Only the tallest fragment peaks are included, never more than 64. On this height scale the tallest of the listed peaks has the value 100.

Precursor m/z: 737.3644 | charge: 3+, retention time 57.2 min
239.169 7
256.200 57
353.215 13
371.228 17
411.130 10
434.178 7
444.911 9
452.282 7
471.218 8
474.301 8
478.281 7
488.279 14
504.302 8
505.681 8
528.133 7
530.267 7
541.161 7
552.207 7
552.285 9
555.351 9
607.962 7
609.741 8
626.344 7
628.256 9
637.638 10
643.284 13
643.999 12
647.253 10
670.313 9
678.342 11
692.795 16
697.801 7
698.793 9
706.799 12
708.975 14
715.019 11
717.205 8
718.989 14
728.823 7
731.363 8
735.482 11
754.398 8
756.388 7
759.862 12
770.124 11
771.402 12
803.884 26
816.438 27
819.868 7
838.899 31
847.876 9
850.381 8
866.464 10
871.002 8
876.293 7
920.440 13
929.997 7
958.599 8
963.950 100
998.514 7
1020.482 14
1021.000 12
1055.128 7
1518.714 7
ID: [Carbamidomethyl]-LLSYASYC[Carbamidomethyl]IEHGDLELAAK
P(correct): 0.35
Peak labels: 256.200 a2; 353.215 b3-H2O; 371.228 b3; 411.130 SYC[Carbamidomethyl] internal; 678.342 y12^2; 731.363 precursor-H2O^3; 759.862 y13^2; 816.438 y8; 838.899 y15^2; 920.440 y16^2; 963.950 y17^2; 1020.482 y18^2; 1518.714 y13

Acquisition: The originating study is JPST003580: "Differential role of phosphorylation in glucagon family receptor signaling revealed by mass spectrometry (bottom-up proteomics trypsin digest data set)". The sample was prepared from Homo sapiens. Digestion protease: trypsin.